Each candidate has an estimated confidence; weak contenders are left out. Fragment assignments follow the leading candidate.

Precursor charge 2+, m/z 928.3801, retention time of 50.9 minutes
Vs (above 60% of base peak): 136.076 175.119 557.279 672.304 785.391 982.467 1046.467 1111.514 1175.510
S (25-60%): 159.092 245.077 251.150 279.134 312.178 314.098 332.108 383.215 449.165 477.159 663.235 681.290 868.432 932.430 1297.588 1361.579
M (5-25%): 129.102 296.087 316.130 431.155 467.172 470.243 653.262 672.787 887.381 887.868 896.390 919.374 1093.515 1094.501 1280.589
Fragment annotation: 136.076 is imm Y, 159.092 is imm W, 175.119 is y1, 245.077 is b2, 312.178 is y2, 314.098 is b3-H2O, 316.130 is int(WE), 332.108 is b3, 383.215 is y3, 470.243 is y4, 477.159 is b4-H2O, 557.279 is y5, 663.235 is b5-H2O, 672.304 is y6, 672.787 is y11-NH3++, 785.391 is y7, 868.432 is y8-CH4SO, 919.374 is p-H2O++, 932.430 is y8, 982.467 is y9-CH4SO, 1046.467 is y9, 1111.514 is y10-CH4SO, 1175.510 is y10, 1297.588 is y11-CH4SO, 1361.579 is y11
Rank 1: EDSYWENM[+15.9949]LN[+0.9840]SSAHR
Estimated confidence: very strong
Chemical formula: C77H110N22O30S
Precursor mass error: -1.2 ppm
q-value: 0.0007
Source protein: Protein FAM234A (Fam234a, G3HBS0)
Location: 305-319
Species: Cricetulus griseus
Residues whose order the peaks leave open: E1-D2

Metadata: Sample origin: Cricetulus griseus. Conditions of this sample: strain: CHO cells; material: cells; extract: cell surface capture N-glycopeptides (biotin hydrazide, streptavidin, PNGaseF release). Protease used: trypsin. Acquisition was done on Q Exactive HF-X.